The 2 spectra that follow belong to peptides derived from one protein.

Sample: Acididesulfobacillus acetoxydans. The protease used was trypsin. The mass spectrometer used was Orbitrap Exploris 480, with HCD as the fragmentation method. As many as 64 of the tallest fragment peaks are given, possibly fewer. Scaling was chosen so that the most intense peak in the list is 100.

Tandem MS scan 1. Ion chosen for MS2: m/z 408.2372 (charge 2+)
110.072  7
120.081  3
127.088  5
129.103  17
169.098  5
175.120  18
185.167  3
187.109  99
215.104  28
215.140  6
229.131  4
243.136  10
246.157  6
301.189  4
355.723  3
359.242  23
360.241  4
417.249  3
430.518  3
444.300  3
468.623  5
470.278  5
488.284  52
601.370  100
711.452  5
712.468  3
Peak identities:
- 175.12: y1
- 246.16: y2
- 359.24: y3
- 488.28: y4
- 601.37: y5
- 301.19: y5^2
- 215.10: b2
- 229.13: y2-NH3
- 470.28: y4-H2O
- 187.11: a2
- 215.14: int LE-CO
- 243.14: int LE
Top hit: DVLEIAR, probability 99%

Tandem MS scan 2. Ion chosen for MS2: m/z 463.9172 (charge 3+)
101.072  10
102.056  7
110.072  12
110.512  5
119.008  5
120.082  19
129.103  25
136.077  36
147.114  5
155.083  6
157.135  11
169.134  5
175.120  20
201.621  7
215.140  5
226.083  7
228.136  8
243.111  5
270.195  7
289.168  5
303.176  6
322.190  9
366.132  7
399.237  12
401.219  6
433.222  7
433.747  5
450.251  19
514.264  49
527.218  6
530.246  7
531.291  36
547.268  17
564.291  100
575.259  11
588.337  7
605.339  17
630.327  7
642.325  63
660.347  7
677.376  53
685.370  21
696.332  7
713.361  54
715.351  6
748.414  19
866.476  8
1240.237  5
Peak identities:
- 175.12: y1
- 322.19: y2
- 450.25: y3
- 564.29: y4
- 677.38: y5
- 748.41: y6
- 270.20: b2
- 399.24: b3
- 514.26: b4
- 642.33: b5
- 713.36: b6
- 433.22: y3-NH3
- 547.27: y4-NH3
- 660.35: y5-NH3
- 696.33: b6-NH3
- 685.37: a6
- 228.14: int LN
- 243.11: int NQ
- 101.07: imm(Q)
- 102.06: imm(E)
- 120.08: imm(F)
Top hit: RLEDQALNQFR, probability 99%

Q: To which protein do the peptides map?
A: Hydantoin utilization protein A (DEACI_1481, A0A8S0W2N5).

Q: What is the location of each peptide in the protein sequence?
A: DVLEIAR (85-91), RLEDQALNQFR (509-519).

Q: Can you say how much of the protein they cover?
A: In residues: 18 of 680, or 3%.